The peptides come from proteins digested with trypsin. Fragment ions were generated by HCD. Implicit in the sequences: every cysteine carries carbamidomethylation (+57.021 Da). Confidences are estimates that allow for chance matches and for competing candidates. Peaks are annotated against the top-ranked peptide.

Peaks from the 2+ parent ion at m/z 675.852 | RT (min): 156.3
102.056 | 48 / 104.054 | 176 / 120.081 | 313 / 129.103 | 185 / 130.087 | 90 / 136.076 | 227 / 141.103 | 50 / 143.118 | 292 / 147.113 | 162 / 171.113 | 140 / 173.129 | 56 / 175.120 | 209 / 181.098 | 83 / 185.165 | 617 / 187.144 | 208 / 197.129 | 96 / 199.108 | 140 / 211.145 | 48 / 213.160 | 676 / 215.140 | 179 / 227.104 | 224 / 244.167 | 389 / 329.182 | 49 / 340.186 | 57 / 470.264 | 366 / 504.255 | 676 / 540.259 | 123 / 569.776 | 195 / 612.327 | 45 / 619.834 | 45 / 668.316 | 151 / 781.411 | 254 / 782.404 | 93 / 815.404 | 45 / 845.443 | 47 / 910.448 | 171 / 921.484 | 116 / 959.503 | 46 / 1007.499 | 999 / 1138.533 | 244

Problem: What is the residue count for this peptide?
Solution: 11 residues long.

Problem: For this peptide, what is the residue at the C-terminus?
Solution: Arginine, R.

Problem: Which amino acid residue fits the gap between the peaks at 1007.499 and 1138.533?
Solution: Subtraction gives 131.034, which matches the residue mass of methionine (M) (131.040).

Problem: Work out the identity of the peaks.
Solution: E immonium = 102.06 | M immonium = 104.05 | Y immonium = 136.08 | y1 = 175.12 | a2 = 185.17 | internal PE-CO = 199.11 | b2 = 213.16 | internal PE = 227.10 | internal PEL = 340.19 | y8²⁺ = 504.26 | y4 = 540.26 | y9²⁺ = 569.78 | y5 = 668.32 | y6 = 781.41 | y7 = 910.45 | y8 = 1007.50 | y9 = 1138.53

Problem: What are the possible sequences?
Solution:
1. LVMPELQYMAR [99%]

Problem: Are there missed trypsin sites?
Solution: Count: 0.